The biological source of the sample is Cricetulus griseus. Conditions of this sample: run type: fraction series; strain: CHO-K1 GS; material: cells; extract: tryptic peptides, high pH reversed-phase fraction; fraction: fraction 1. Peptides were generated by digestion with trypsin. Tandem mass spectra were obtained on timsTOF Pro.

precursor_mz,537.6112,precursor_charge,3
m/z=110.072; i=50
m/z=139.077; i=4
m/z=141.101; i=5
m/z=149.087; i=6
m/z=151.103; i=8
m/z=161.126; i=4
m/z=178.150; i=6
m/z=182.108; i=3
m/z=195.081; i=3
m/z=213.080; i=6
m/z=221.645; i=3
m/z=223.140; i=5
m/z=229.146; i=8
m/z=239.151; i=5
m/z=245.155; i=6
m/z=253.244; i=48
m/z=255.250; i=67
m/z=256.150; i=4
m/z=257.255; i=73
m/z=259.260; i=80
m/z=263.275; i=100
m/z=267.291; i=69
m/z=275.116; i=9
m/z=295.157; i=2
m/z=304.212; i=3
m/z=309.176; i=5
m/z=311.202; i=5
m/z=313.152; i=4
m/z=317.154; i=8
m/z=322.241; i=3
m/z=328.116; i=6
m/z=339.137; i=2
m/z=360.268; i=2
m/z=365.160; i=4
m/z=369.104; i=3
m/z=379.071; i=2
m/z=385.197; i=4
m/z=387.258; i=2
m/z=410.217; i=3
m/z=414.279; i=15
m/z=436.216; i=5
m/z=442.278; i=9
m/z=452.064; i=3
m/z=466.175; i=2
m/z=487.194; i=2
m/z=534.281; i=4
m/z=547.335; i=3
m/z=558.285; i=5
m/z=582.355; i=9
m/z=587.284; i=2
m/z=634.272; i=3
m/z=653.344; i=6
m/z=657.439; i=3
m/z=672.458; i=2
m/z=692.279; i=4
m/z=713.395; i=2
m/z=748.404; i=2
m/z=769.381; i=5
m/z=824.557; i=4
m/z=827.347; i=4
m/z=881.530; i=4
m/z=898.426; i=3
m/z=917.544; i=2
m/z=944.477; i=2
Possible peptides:
  [+304.2071]-HPDDEMMK[+304.2071] [90%]
Modifications: a TMTpro tag on the N-terminus and a TMTpro tag on K8
Explained intensity: 13%
Bond coverage: 4 of 7
Observed mass: 1609.812 Da
Peaks accounted for:
110.07: imm. H
385.20: b4^2
414.28: a1
442.28: b1
582.36: y2
713.40: y3
769.38: b4
898.43: b5